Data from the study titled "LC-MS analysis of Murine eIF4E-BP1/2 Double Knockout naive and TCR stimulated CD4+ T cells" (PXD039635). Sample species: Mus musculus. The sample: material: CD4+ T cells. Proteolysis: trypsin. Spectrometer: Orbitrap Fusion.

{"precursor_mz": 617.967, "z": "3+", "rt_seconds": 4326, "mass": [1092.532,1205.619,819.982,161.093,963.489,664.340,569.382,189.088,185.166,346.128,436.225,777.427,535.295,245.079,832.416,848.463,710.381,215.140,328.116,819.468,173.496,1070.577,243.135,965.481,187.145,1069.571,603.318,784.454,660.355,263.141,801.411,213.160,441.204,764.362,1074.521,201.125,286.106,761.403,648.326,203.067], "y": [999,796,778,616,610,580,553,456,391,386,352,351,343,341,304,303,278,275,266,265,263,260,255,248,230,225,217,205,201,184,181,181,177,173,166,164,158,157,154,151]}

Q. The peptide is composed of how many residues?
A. It has 16 residues.

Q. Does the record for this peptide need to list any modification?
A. Modified: yes (carboxymethylation on C14).

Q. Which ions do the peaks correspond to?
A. 436.225 is y3, 535.295 is y4, 664.340 is y5, 777.427 is y6, 848.463 is y7, 963.489 is y8, 1092.532 is y9, 1205.619 is y10, 603.318 is y10²⁺, 710.381 is y12²⁺, 832.416 is y14²⁺, 189.088 is b2, 1074.521 is y9-H2O, 286.106 is b3-H2O, 161.093 is a2, 187.145 is internal TL-CO, 203.067 is internal SD, 215.140 is internal TL, 243.135 is internal LE, 245.079 is internal DE, 328.116 is internal DET-H2O, 346.128 is internal DET

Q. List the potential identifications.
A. TSDETLLEDAIEVC(+58.01)KK - 99%